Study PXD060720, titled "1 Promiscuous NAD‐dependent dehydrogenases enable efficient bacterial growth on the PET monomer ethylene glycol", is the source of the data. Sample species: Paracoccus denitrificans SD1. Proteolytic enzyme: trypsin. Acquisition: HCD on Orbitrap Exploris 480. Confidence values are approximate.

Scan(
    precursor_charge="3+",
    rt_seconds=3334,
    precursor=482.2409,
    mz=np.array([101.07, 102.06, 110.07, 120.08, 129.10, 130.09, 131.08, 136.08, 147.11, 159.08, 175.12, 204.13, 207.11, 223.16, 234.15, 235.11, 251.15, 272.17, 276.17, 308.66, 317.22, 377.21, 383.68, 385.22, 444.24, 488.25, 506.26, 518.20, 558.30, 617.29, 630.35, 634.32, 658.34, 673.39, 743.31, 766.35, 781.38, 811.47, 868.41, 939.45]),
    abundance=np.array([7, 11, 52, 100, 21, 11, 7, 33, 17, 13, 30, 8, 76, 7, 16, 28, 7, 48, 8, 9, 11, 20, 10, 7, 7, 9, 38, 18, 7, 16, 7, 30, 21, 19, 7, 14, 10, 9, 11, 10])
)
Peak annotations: 175.12 -> y1 +R, 276.17 -> y2 +T, 377.21 -> y3 +T, 634.32 -> y5 +QE, 781.38 -> y6 +F, 868.41 -> y7 +S, 235.11 -> b2 +SF, 506.26 -> b5 +ISA, 617.29 -> y5-NH3, 308.66 -> y5-H2O++, 488.25 -> b5-H2O, 207.11 -> a2, 131.08 -> int SA-CO, 159.08 -> int SA, 101.07 -> imm Q, 102.06 -> imm E, 120.08 -> imm F
Sequence: SFISAASFQETTR (0.99)
Theoretical neutral mass: 1443.6994 Da
Taxon: Paracoccus denitrificans
Precursor neutral mass: 1443.701 Da